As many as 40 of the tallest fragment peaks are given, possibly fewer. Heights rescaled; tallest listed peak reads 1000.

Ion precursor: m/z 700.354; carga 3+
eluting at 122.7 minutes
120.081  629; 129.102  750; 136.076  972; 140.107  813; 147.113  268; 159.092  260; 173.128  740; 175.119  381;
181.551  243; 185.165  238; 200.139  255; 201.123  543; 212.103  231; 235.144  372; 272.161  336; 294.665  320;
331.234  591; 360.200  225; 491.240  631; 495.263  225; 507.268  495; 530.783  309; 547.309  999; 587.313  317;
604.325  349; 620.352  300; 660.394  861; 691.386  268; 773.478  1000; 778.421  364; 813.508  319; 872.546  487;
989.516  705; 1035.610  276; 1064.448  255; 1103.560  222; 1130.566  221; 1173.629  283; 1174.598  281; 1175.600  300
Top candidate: GQKC[+57.0215]EFQDAYVLLSEK[+56.0262]K
Posterior probability: 40%
Close rivals: another sequence or form - 60%
Neutral mass: 2098.040 Da
Peaks accounted for:
120.081  629 = imm F; 129.102  750 = y(1)-H2O; 136.076  972 = imm Y; 140.107  813 = n/a; 147.113  268 = y(1); 159.092  260 = n/a; 173.128  740 = n/a; 175.119  381 = n/a;
181.551  243 = n/a; 185.165  238 = n/a; 200.139  255 = n/a; 201.123  543 = n/a; 212.103  231 = n/a; 235.144  372 = n/a; 272.161  336 = n/a; 294.665  320 = n/a;
331.234  591 = y(2); 360.200  225 = n/a; 491.240  631 = n/a; 495.263  225 = n/a; 507.268  495 = n/a; 530.783  309 = n/a; 547.309  999 = y(4); 587.313  317 = n/a;
604.325  349 = n/a; 620.352  300 = n/a; 660.394  861 = y(5); 691.386  268 = n/a; 773.478  1000 = y(6); 778.421  364 = n/a; 813.508  319 = n/a; 872.546  487 = y(7);
989.516  705 = n/a; 1035.610  276 = y(8); 1064.448  255 = b(9); 1103.560  222 = n/a; 1130.566  221 = n/a; 1173.629  283 = n/a; 1174.598  281 = n/a; 1175.600  300 = n/a

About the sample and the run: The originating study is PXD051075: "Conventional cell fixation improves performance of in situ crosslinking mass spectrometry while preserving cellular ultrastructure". Species listed for the study: Escherichia coli and Homo sapiens. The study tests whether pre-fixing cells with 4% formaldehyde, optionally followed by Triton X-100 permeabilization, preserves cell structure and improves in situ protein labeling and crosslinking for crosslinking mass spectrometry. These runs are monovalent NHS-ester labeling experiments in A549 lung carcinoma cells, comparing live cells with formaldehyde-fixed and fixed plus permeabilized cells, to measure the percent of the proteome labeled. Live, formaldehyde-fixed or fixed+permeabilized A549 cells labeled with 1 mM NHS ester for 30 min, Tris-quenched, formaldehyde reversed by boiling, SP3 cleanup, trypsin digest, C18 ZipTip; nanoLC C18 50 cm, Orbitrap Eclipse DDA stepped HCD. Recorded for this sample: strain: A549; material: cells; treatment: no fixation; dose: 1 mM labeling reagent; time: 30 min labeling; medium: Ham's F-12K with 10% FBS. Protein cleavage by trypsin. MS2 spectra: HCD, acquired on Orbitrap Eclipse.